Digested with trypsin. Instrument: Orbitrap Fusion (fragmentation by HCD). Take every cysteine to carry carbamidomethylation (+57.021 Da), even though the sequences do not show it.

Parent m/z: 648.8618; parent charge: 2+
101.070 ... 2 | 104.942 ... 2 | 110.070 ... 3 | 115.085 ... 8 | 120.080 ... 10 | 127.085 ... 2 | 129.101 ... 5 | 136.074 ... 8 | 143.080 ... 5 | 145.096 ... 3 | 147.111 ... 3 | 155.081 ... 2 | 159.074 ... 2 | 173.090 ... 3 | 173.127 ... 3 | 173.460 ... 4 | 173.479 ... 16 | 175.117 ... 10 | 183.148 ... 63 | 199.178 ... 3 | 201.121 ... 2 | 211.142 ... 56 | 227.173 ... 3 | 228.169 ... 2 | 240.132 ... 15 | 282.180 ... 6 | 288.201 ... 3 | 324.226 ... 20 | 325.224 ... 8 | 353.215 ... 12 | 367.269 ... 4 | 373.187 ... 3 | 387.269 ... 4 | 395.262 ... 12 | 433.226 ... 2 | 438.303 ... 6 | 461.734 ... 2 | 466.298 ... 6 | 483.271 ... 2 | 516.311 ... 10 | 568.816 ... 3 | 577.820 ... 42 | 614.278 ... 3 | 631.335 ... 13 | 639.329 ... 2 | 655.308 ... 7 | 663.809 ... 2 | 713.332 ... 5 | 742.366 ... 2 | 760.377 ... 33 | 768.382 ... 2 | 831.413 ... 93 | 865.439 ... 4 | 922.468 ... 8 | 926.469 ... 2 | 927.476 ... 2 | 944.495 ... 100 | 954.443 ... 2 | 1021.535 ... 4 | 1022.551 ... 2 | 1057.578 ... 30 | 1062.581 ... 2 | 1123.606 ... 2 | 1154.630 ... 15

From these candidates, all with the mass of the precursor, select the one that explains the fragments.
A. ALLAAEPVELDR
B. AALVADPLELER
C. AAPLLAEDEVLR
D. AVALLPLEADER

Result: C, AAPLLAEDEVLR. Compare the matched b and y ions: 2 for A, 4 for B, 15 for C and 1 for D.

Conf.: 0.99
Annotation:
- 175.12: y1
- 288.20: y2
- 387.27: y3
- 516.31: y4
- 631.34: y5
- 760.38: y6
- 831.41: y7
- 944.50: y8
- 1057.58: y9
- 1154.63: y10
- 577.82: y10^2+
- 143.08: b2
- 240.13: b3
- 353.22: b4
- 466.30: b5
- 742.37: y6-18
- 927.48: y8-17
- 568.82: y10-18^2+
- 115.09: a2
- 438.30: a5
- 183.15: internal PL-28
- 199.18: internal LL-28
- 211.14: internal PL
- 227.17: internal LL
- 282.18: internal APL
- 324.23: internal PLL
- 395.26: internal APLL
- 639.33: internal PLLAED